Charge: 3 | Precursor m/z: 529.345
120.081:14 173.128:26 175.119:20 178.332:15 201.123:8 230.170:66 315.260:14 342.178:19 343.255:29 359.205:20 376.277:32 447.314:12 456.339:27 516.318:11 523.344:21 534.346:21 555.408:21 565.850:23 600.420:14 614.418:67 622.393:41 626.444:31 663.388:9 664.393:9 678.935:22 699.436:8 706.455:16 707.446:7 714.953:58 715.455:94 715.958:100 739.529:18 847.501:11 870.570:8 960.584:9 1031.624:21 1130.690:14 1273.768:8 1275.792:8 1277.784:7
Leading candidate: [TMT6plex]-LIVALMK[TMT6plex]PSR
Estimated probability: 99%
Alternative assignments: nothing close
Mods: a TMT 6/10/11-plex tag on the N-terminus and a TMT 6/10/11-plex tag on K7
Formula: C67[13C]8H134N16[15N]2O16S
Share of listed intensity explained: 53%
Protein's organism: Homo sapiens
Peak identities:
120.081:14 [unassigned] 173.128:26 [unassigned] 175.119:20 [y1] 178.332:15 [unassigned] 201.123:8 [unassigned] 230.170:66 [cleaved tag] 315.260:14 [a1] 342.178:19 [y3-NH3] 343.255:29 [b1] 359.205:20 [y3] 376.277:32 [unassigned] 447.314:12 [unassigned] 456.339:27 [b2] 516.318:11 [y7++] 523.344:21 [prec-H2O+++] 534.346:21 [unassigned] 555.408:21 [b3] 565.850:23 [y8++] 600.420:14 [unassigned] 614.418:67 [b7++] 622.393:41 [y9++] 626.444:31 [b4] 663.388:9 [unassigned] 664.393:9 [unassigned] 678.935:22 [unassigned] 699.436:8 [y4-NH3] 706.455:16 [b9++] 707.446:7 [unassigned] 714.953:58 [unassigned] 715.455:94 [unassigned] 715.958:100 [unassigned] 739.529:18 [b5] 847.501:11 [y5] 870.570:8 [b6] 960.584:9 [y6] 1031.624:21 [y7] 1130.690:14 [y8] 1273.768:8 [unassigned] 1275.792:8 [unassigned] 1277.784:7 [unassigned]

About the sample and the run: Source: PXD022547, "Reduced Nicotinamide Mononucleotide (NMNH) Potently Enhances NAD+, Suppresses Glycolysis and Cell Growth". This one is from Homo sapiens. Experimental condition: material: cultured cells. Proteins were cut into peptides with trypsin. Acquisition: HCD on Orbitrap Fusion Lumos.